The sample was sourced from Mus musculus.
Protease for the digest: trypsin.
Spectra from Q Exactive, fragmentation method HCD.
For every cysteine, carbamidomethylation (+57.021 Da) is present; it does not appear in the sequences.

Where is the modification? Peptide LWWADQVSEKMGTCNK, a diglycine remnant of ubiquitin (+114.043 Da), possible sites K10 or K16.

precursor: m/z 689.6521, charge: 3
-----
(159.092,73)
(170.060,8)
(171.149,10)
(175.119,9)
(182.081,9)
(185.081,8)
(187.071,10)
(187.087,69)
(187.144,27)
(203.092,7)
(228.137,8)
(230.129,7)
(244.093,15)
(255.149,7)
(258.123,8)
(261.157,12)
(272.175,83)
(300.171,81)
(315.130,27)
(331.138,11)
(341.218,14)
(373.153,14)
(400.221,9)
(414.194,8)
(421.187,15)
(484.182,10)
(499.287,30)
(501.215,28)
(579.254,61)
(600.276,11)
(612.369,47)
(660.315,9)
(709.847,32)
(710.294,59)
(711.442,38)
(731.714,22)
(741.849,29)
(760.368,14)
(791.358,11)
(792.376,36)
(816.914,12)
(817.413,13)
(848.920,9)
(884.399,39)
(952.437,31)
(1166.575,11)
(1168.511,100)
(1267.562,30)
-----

The site of modification is K10; the peptide is LWWADQVSEK[+114.0429]MGTCNK. The ions y3 at 421.187, y5 at 579.254 and y6 at 710.294 fit K10 and not K16.

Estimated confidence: 0.99
Matched peaks:
159.092	immonium W
187.071	AD internal
228.137	QV internal
230.129	WA-CO internal
244.093	DQ internal
258.123	WA internal
261.157	y2
272.175	a2
300.171	b2
315.130	ADQ internal
373.153	WAD internal
421.187	y3
579.254	y5
710.294	y6
791.358	y13^2+
884.399	y14^2+
952.437	y7
1168.511	y9
1267.562	y10